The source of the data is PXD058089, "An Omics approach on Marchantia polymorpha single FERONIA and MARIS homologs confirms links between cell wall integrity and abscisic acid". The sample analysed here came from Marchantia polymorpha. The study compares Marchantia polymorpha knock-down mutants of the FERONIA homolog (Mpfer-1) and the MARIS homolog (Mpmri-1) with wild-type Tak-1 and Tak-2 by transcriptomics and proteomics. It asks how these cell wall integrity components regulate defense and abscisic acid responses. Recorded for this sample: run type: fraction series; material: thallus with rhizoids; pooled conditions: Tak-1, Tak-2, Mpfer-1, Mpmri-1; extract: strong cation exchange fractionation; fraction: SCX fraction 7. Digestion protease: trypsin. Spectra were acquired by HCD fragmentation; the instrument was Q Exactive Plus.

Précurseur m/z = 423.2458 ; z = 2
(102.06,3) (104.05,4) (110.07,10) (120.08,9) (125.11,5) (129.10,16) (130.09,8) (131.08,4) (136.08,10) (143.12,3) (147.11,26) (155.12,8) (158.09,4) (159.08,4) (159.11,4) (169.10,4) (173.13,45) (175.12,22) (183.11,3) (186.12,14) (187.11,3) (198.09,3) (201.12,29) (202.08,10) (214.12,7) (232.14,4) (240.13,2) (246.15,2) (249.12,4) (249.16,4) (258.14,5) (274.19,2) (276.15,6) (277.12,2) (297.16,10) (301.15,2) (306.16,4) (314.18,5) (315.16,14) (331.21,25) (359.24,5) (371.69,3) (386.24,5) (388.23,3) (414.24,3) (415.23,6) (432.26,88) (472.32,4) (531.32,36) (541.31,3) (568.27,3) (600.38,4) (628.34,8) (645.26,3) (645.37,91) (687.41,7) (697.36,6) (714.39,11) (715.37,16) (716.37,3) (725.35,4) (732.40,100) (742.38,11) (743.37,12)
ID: LSNVTGVR - 99%
Modified residues: none
Calculated mass: 844.4767 Da
Explained intensity: 73%
Backbone bonds with an ion: 7 of 7
Neutral mass: 844.477 Da
Order taken from the database: none
Annotation:
- 131.08: int. TG-28
- 158.09: y1-17
- 159.08: int. TG
- 173.13: a2
- 175.12: y1
- 183.11: b2-18
- 186.12: int. NV-28
- 201.12: b2
- 202.08: int. SN
- 214.12: int. NV
- 240.13: int. VTG-18
- 258.14: int. VTG
- 274.19: y2
- 297.16: b3-18
- 301.15: int. SNV
- 314.18: y3-17
- 315.16: b3
- 331.21: y3
- 386.24: a4
- 414.24: b4
- 415.23: y4-17
- 432.26: y4
- 531.32: y5
- 628.34: y6-17
- 645.37: y6
- 714.39: y7-18
- 715.37: y7-17
- 732.40: y7